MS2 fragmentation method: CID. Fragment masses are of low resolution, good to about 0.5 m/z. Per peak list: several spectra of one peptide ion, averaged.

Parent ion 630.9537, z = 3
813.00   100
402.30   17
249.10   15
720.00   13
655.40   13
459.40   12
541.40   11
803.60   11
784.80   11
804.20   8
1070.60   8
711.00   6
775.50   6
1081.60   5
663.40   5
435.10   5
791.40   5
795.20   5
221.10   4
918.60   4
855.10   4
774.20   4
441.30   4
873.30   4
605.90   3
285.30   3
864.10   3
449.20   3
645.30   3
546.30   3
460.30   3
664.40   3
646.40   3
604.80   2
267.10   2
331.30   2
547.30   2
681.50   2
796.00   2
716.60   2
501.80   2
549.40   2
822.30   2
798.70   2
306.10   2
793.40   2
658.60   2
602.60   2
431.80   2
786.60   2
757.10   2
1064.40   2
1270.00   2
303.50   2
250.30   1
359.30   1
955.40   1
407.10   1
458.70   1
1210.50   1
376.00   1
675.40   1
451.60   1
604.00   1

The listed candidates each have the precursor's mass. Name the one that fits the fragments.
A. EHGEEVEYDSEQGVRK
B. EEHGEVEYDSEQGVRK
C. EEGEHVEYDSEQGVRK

Candidate A: EHGEEVEYDSEQGVRK.

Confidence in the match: very strong, 99%
Labelled peaks: b2-H2O = 249.10, b2 = 267.10, y2-H2O = 285.30, y3 = 402.30, y4-H2O = 441.30, y4 = 459.40, y4 isotope = 460.30, y9^2 = 541.40, y10^2 = 605.90, y11^2 = 655.40, b6-H2O = 663.40, b6-H2O isotope = 664.40, b6 = 681.50, y12-H2O^2 = 711.00, y6 = 716.60, y12^2 = 720.00, y13-H2O^2 = 775.50, y13^2 = 784.80, b14^2 = 795.20, y7 = 803.60, y14-H2O^2 = 804.20, y14^2 = 813.00, b15-H2O^2 = 864.10, y8 = 918.60, y9 = 1081.60